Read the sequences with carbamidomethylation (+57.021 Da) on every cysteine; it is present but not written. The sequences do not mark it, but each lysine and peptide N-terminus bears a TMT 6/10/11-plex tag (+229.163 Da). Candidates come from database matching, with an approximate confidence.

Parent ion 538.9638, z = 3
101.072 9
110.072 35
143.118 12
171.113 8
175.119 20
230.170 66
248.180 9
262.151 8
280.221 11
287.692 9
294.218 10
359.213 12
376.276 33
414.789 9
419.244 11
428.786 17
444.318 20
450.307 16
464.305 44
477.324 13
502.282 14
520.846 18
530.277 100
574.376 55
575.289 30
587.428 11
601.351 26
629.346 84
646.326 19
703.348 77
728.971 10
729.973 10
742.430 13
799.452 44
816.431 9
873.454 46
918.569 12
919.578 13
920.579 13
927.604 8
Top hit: DGQVIGIGAGQQSR - very strong, 99%
Elemental formula: C64[13C]4H116N21[15N]O23; Calculated mass: 1613.8688 Da; Cleavages seen: 9 of 13; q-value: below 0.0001; Organism: Rattus norvegicus; Residues whose order the peaks leave open: D1-Q3, G10-Q12
Peak identities: imm. Q = 101.072, int(IG-CO) = 143.118, int(IG) = 171.113, y1+ = 175.119, tag ion = 230.170, y2+ = 262.151, a3+ = 502.282, b3+ = 530.277, y5+ = 575.289, a4+ = 601.351, b4+ = 629.346, y6+ = 646.326, y7+ = 703.348, b5+ = 742.430, b6+ = 799.452, y8+ = 816.431, y9+ = 873.454

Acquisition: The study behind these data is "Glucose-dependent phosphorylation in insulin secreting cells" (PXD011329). Derived from Rattus norvegicus. Peptides were generated by digestion with trypsin. The experiment used LTQ Orbitrap Elite as its mass spectrometer.